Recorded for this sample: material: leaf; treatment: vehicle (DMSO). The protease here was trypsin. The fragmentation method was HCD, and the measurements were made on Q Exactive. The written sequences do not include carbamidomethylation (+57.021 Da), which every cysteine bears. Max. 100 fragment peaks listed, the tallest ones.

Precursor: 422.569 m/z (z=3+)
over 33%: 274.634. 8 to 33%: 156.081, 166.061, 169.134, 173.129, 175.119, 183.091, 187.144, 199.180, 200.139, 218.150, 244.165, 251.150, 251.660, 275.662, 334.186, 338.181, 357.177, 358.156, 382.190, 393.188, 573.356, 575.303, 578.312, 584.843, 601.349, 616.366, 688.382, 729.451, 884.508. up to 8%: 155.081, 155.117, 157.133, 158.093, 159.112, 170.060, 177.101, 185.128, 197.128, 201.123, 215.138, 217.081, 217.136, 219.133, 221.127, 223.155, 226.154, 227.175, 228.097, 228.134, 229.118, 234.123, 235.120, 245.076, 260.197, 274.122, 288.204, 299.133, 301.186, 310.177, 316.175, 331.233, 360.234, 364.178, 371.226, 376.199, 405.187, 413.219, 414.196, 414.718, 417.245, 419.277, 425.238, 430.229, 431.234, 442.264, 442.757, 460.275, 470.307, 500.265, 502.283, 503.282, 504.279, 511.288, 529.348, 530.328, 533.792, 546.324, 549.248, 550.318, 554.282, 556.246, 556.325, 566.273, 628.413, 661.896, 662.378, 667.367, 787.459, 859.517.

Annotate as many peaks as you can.
218.150 = y2 +AK, 331.233 = y3 +L, 460.275 = y4 +E, 575.303 = y5 +D, 688.382 = y6 +I, 787.459 = y7 +V, 884.508 = y8 +P, 442.757 = y8(2+), 511.288 = y9(2+) +H, 382.190 = b3 +MIH, 578.312 = b5 +PV, 200.139 = y2-H2O, 201.123 = y2-NH3, 442.264 = y4-H2O, 502.283 = y9-H2O(2+), 364.178 = b3-H2O, 217.136 = a2, 550.318 = a5

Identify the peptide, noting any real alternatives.
  MIHPVIDELAK (near certain)